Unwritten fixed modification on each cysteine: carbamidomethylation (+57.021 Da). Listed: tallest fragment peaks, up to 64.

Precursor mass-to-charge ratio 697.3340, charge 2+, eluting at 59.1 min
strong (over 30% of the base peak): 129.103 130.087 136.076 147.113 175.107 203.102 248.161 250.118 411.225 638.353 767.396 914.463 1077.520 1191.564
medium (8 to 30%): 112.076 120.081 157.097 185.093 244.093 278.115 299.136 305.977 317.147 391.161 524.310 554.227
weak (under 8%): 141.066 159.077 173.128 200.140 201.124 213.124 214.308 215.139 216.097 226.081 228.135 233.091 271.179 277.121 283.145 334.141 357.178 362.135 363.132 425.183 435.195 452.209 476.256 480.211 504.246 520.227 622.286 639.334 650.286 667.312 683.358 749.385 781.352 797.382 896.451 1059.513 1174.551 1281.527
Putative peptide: TTNYFENIYTK (confident)
Chemical formula: C64H92N14O21 | Bond coverage: 9 of 10 | From protein: Aminodeoxychorismate lyase (4-amino-4-deoxychorismate lyase) (ADC lyase) (ADCL) (pabC, Q18BW9) | Taxon: Clostridioides difficile | Neutral mass: 1392.653 Da | Stretches of unproven order: none
Peaks accounted for: [(147.113, "y1"), (248.161, "y2"), (411.225, "y3"), (524.310, "y4"), (638.353, "y5"), (767.396, "y6"), (914.463, "y7"), (1077.520, "y8"), (1191.564, "y9"), (203.102, "b2"), (317.147, "b3"), (480.211, "b4"), (129.103, "y1-H2O"), (130.087, "y1-NH3"), (749.385, "y6-H2O"), (896.451, "y7-H2O"), (1059.513, "y8-H2O"), (1174.551, "y9-NH3"), (185.093, "b2-H2O"), (299.136, "b3-H2O"), (175.107, "a2"), (200.140, "NI-CO internal"), (216.097, "TN internal"), (226.081, "EN-H2O internal"), (228.135, "NI internal"), (244.093, "EN internal"), (250.118, "NY-CO internal"), (277.121, "FE internal"), (278.115, "NY internal"), (357.178, "ENI internal"), (391.161, "FEN internal"), (425.183, "NYF internal"), (504.246, "FENI internal"), (554.227, "NYFE internal"), (120.081, "imm(F)"), (136.076, "imm(Y)")]

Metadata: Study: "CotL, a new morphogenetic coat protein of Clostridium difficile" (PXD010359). Organism: Clostridioides difficile 630. Conditions of this sample: strain: 630; material: spores; extract: total spore proteins, urea 8 M. The proteins underwent trypsin digestion. The mass spectrometer used was Q Exactive HF, with HCD as the fragmentation method.